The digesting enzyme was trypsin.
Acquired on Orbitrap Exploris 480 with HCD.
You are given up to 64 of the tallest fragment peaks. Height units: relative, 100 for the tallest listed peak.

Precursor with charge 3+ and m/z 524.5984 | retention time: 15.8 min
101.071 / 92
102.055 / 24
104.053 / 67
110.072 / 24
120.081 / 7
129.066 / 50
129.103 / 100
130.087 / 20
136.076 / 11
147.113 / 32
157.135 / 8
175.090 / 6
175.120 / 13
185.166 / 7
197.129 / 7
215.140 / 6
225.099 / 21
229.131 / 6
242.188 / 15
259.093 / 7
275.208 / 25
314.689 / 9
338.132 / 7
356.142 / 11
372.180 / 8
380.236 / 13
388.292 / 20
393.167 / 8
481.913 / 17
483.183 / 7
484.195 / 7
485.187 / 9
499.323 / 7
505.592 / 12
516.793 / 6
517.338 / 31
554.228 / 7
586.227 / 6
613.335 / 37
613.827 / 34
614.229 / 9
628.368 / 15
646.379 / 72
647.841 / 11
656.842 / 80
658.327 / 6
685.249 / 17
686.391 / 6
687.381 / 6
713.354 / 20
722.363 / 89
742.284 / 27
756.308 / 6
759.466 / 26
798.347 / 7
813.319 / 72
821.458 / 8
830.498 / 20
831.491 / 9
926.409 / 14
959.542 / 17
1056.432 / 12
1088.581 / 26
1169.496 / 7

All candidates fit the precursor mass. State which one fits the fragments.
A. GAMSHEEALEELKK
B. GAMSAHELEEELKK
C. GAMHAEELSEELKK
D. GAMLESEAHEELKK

Which one? A, GAMSHEEALEELKK.

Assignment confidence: almost certain, 99%
Annotation: {"147.11": "y1", "275.21": "y2", "388.29": "y3", "517.34": "y4", "646.38": "y5", "759.47": "y6", "380.24": "y6 2+", "830.50": "y7", "959.54": "y8", "1088.58": "y9", "656.84": "y11 2+", "722.36": "y12 2+", "481.91": "y12 3+", "505.59": "y13 3+", "129.07": "b2", "484.20": "b5", "742.28": "b7", "813.32": "b8", "926.41": "b9", "129.10": "y1-H2O", "130.09": "y1-NH3", "499.32": "y4-H2O", "628.37": "y5-H2O", "314.69": "y5-H2O 2+", "647.84": "y11-H2O 2+", "713.35": "y12-H2O 2+", "101.07": "a2", "225.10": "int(SH)", "242.19": "int(LK)", "259.09": "int(EE)", "338.13": "int(MSH-H2O)", "356.14": "int(MSH)", "372.18": "int(LEE)", "483.18": "int(SHEE)", "102.06": "Imm-E", "104.05": "Imm-M", "110.07": "Imm-H"}